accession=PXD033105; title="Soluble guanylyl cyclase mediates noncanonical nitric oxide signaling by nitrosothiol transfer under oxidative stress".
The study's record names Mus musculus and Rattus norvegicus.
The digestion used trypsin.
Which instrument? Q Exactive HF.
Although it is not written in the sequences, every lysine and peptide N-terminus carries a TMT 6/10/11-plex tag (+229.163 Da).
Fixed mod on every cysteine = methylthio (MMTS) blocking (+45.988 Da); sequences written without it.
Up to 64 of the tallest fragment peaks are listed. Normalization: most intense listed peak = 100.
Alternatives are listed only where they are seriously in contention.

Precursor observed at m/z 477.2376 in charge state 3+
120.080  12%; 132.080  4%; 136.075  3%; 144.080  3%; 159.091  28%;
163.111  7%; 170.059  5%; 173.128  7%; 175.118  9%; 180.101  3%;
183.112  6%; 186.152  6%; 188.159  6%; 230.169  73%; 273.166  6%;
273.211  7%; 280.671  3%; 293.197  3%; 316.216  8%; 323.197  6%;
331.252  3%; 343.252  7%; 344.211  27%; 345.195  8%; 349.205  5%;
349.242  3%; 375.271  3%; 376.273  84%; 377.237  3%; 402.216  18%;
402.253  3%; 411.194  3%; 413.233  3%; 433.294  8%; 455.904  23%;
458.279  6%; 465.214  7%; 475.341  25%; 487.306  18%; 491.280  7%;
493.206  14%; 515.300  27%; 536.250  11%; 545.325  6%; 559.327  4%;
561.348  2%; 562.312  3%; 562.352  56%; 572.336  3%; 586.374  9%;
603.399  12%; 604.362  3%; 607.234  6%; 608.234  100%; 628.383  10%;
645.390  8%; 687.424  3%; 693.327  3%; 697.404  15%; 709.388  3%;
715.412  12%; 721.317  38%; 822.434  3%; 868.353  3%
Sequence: NCDLM[Oxidation]WK, very strong
Modified residues: oxidation on M5 | Molecular formula: C56[13C]8H102N12[15N]2O16S3 | Monoisotopic mass: 1428.6969 Da | Mass error: -4.2 ppm | Bonds covered: 6 of 6 | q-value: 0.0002 | Source protein: Dihydropteridine reductase (Qdpr, P11348) | Position in protein: 100-106 | Residues whose order the peaks leave open: none
Fragment matches:
120.080  12% (unassigned); 132.080  4% (unassigned); 136.075  3% (unassigned); 144.080  3% (unassigned); 159.091  28% (imm W);
163.111  7% (unassigned); 170.059  5% (unassigned); 173.128  7% (unassigned); 175.118  9% (unassigned); 180.101  3% (unassigned);
183.112  6% (unassigned); 186.152  6% (unassigned); 188.159  6% (unassigned); 230.169  73% (intact tag); 273.166  6% (y2-NH3(2+));
273.211  7% (unassigned); 280.671  3% (unassigned); 293.197  3% (unassigned); 316.216  8% (a1); 323.197  6% (unassigned);
331.252  3% (unassigned); 343.252  7% (unassigned); 344.211  27% (b1); 345.195  8% (unassigned); 349.205  5% (unassigned);
349.242  3% (unassigned); 375.271  3% (unassigned); 376.273  84% (y1); 377.237  3% (unassigned); 402.216  18% (unassigned);
402.253  3% (unassigned); 411.194  3% (unassigned); 413.233  3% (unassigned); 433.294  8% (unassigned); 455.904  23% (precursor-CH4SO(3+));
458.279  6% (unassigned); 465.214  7% (a2); 475.341  25% (unassigned); 487.306  18% (unassigned); 491.280  7% (unassigned);
493.206  14% (b2); 515.300  27% (unassigned); 536.250  11% (unassigned); 545.325  6% (y2-NH3); 559.327  4% (unassigned);
561.348  2% (unassigned); 562.312  3% (unassigned); 562.352  56% (y2); 572.336  3% (unassigned); 586.374  9% (unassigned);
603.399  12% (unassigned); 604.362  3% (unassigned); 607.234  6% (unassigned); 608.234  100% (b3); 628.383  10% (unassigned);
645.390  8% (y3-CH4SO); 687.424  3% (unassigned); 693.327  3% (a4); 697.404  15% (unassigned); 709.388  3% (y3);
715.412  12% (unassigned); 721.317  38% (b4); 822.434  3% (unassigned); 868.353  3% (b5)